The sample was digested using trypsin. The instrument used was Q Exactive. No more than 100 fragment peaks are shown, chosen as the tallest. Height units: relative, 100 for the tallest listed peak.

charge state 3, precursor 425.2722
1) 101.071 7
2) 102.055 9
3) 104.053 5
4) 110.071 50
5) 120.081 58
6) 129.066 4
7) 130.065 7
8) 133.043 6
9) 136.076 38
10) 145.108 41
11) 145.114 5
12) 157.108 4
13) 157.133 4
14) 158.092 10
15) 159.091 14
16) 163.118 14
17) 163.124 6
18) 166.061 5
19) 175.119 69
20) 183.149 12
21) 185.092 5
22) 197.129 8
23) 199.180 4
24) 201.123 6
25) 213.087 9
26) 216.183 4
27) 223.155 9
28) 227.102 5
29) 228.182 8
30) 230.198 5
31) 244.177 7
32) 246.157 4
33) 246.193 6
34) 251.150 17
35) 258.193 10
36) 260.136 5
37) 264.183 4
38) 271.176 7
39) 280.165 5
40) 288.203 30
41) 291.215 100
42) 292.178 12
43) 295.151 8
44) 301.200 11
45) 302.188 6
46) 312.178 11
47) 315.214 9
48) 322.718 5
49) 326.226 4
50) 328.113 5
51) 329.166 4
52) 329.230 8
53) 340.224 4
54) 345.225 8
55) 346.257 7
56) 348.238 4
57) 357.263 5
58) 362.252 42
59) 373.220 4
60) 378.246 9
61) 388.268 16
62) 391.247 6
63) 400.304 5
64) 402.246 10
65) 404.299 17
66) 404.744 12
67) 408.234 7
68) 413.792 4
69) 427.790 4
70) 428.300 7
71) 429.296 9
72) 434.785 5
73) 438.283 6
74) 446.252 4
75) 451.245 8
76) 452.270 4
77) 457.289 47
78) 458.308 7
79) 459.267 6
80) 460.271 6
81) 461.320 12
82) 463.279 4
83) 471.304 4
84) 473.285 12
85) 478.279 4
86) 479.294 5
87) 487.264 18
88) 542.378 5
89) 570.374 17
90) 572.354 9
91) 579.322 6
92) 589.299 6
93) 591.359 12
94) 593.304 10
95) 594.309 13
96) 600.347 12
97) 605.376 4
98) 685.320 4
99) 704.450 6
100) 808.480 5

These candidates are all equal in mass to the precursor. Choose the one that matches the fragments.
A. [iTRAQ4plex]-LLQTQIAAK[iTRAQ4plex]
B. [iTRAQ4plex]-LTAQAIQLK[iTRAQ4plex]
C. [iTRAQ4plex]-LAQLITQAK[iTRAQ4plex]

Choose C, [iTRAQ4plex]-LAQLITQAK[iTRAQ4plex]. Matching the b and y ions to the spectrum gives 4 for A, 3 for B and 7 for C.

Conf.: 0.99
What each peak is:
* 291.215 = y1
* 457.289 = b3
* 362.252 = y2
* 145.108 = cleaved tag
* 570.374 = b4
* 473.285 = y3-NH3
* 591.359 = y4
* 258.193 = b1
* 429.296 = a3
* 345.225 = y2-NH3
* 329.230 = b2
* 101.071 = immonium Q
* 230.198 = a1
* 542.378 = a4